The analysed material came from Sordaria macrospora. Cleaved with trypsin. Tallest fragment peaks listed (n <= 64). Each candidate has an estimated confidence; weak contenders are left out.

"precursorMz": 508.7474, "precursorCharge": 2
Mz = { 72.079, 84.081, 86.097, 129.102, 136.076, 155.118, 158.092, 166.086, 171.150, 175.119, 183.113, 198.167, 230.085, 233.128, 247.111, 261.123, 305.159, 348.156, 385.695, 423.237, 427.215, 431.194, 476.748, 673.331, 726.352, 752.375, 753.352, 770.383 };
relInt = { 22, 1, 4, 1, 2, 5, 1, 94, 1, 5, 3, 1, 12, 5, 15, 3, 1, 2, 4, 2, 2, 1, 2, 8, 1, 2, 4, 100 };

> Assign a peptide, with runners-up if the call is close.
VM[+15.9949]PYSTFR
Posterior probability: 99%

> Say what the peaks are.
{"Imm-V": 72.079, "Imm-Y": 136.076, "y1-NH3": 158.092, "y1": 175.119, "b2-CH4SO": 183.113, "PY-CO internal": 233.128, "b2": 247.111, "PY internal": 261.123, "y2-NH3": 305.159, "PYS internal": 348.156, "y6++": 385.695, "y3": 423.237, "precursor-CH4SO++": 476.748, "y5": 673.331, "y6-H2O": 752.375, "y6-NH3": 753.352, "y6": 770.383}

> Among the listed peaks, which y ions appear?
y1, y3, y5 and y6.

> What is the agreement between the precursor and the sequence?
Calculation gives m/z 508.7471, hence an error of +0.5 ppm.

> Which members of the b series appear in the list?
b2.